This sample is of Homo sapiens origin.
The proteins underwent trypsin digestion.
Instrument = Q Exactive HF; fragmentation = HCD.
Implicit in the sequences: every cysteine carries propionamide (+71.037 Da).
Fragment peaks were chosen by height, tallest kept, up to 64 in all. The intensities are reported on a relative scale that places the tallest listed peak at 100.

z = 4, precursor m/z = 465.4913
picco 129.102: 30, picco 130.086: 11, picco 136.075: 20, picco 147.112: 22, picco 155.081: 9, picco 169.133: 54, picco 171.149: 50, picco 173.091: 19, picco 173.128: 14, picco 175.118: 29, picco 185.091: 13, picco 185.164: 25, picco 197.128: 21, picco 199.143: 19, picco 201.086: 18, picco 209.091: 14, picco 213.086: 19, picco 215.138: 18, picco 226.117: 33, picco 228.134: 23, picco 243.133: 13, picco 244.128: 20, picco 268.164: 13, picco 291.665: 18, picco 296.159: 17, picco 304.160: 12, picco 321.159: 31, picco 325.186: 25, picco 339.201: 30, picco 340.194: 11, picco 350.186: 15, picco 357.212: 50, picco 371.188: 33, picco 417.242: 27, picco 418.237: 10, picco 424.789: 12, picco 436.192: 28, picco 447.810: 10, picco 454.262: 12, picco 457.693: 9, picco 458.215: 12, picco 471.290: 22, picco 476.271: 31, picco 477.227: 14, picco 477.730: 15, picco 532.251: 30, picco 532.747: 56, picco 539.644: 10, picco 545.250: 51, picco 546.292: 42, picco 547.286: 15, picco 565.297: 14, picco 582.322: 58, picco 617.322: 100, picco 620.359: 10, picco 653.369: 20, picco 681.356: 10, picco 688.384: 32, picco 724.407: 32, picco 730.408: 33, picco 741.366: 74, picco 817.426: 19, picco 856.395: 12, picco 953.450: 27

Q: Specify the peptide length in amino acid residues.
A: 16 amino acid residues.

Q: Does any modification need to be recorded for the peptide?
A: Modifications to report: none.

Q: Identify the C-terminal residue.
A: Lysine, written K.

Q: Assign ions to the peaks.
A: 147.112 (y1+ +K) | 321.159 (y2+ +C) | 458.215 (y3+ +H) | 545.250 (y4+ +S) | 741.366 (y6+ +PV) | 371.188 (y6++) | 856.395 (y7+ +D) | 953.450 (y8+ +P) | 477.227 (y8++) | 244.128 (b2+ +DK) | 357.212 (b3+ +L) | 454.262 (b4+ +P) | 582.322 (b5+ +Q) | 291.665 (b5++) | 340.194 (b6++ +P) | 129.102 (y1-H2O+) | 130.086 (y1-NH3+) | 532.251 (y9-H2O++) | 532.747 (y9-NH3++) | 226.117 (b2-H2O+) | 339.201 (b3-H2O+) | 565.297 (b5-NH3+) | 325.186 (QPV internal) | 477.730 (y8++ M+1)

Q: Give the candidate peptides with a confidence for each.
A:
  DKLPQPVQPDPVSHCK (very high)